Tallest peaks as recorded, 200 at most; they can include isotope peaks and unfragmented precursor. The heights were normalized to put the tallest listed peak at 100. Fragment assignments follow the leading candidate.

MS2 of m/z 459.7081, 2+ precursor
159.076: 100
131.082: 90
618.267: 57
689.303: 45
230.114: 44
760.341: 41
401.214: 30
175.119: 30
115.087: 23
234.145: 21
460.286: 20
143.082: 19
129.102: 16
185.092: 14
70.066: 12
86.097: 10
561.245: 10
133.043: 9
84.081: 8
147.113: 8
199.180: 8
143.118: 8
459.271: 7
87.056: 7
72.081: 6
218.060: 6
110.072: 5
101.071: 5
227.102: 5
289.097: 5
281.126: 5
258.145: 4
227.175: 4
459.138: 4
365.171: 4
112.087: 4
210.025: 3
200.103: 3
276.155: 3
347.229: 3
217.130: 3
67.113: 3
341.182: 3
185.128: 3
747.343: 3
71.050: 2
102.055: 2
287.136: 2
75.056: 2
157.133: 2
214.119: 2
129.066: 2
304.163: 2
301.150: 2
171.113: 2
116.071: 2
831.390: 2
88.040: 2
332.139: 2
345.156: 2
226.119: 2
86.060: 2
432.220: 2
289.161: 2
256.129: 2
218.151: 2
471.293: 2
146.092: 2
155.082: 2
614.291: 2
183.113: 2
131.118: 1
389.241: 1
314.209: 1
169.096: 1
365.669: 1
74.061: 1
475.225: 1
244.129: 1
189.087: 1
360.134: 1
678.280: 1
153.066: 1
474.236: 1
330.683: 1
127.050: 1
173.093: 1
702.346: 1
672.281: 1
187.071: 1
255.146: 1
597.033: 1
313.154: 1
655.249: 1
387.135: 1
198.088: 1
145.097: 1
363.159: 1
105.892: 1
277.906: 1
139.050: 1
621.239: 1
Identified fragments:
175.119: y1+
304.163: y2+
401.214: y3+
561.245: y4+
281.126: y4++
618.267: y5+
689.303: y6+
345.156: y6++
760.341: y7+
159.076: b2+
230.114: b3+
301.150: b4+
287.136: y2-NH3+
672.281: y6-NH3+
131.082: a2+
101.071: internal-AG-CO
115.087: internal-AA-CO
129.066: internal-AG
143.082: internal-AA
200.103: internal-AAG
214.119: internal-AAA
218.060: internal-GC[+57.0215]
227.102: internal-PE
289.097: internal-AGC[+57.0215]
360.134: internal-AAGC[+57.0215]
387.135: internal-C[+57.0215]PE
70.066: P immonium
102.055: E immonium
112.087: R-NH3 immonium
133.043: C(cam) immonium
Proposed sequence: SAAAGC[+57.0215]PER [confident]
Mods: carbamidomethylation on C6 | Chemical formula: C35H59N13O14S | Precursor error: -0.9 ppm | Explained intensity: 70% | Bond coverage: 7 of 8 | Protein: Serine protease HTRA1 (HTRA1, A0A8C0RQ32) | Position in protein: 37-45 | Organism: Canis lupus | Precursor neutral mass: 917.402 Da | Residues whose order the peaks leave open: S1-A2

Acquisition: Organism(s): Canis lupus familiaris. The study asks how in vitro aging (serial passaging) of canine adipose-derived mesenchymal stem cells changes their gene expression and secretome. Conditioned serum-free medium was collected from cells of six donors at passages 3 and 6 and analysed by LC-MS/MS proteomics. Recorded for this sample: strain: adipose-derived mesenchymal stem cells; material: secretome (conditioned culture medium); health: healthy donor; medium: serum-free DMEM low glucose, 48 h; extract: TCA/deoxycholate protein precipitation, trypsin digest. The peptides result from digestion with trypsin. MS/MS acquired on Q Exactive Plus.